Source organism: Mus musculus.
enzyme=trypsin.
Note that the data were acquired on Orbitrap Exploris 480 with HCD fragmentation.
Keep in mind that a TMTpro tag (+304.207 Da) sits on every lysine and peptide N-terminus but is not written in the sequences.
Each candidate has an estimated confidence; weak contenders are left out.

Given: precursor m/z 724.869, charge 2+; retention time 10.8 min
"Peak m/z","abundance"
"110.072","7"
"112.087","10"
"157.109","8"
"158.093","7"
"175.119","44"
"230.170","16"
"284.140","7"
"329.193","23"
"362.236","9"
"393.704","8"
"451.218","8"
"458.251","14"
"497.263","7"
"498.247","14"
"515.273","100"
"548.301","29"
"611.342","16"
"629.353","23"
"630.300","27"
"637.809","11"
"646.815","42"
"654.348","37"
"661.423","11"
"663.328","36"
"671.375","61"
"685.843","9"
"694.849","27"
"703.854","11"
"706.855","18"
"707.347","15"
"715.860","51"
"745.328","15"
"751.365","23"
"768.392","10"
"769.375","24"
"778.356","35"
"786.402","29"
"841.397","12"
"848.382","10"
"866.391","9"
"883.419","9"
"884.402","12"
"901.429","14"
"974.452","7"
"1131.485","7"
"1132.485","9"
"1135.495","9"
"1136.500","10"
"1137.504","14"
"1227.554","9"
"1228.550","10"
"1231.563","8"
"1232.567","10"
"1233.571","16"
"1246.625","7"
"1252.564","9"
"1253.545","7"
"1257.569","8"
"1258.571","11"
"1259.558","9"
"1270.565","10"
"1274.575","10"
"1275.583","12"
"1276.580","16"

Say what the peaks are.
Imm-R-NH3	112.09
y1-H2O+	157.11
y1-NH3+	158.09
y1+	175.12
internal PW	284.14
b1+	362.24
y6++	393.70
y7++	451.22
y3+	458.25
y4-H2O+	497.26
y4-NH3+	498.25
y4+	515.27
b3+	548.30
b9++	637.81
y5-NH3+	654.35
b4+	663.33
y5+	671.38
precursor-H2O++	715.86
y6-H2O+	768.39
y6-NH3+	769.38
b5+	778.36
y6+	786.40
y7-H2O+	883.42
y7-NH3+	884.40
y7+	901.43
b7-NH3+	974.45

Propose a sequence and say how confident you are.
GADDDRGPWR - 99%

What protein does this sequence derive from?
Eukaryotic translation initiation factor 3 subunit A (Eif3a, P23116), residues 1102 to 1111.

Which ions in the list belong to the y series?
y1, y3, y4, y5, y6 and y7.

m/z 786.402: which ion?
m/z 786.402, ion y6+, the last 6 residues (DRGPWR), charge 1+.

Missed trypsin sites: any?
1 skipped, after R6.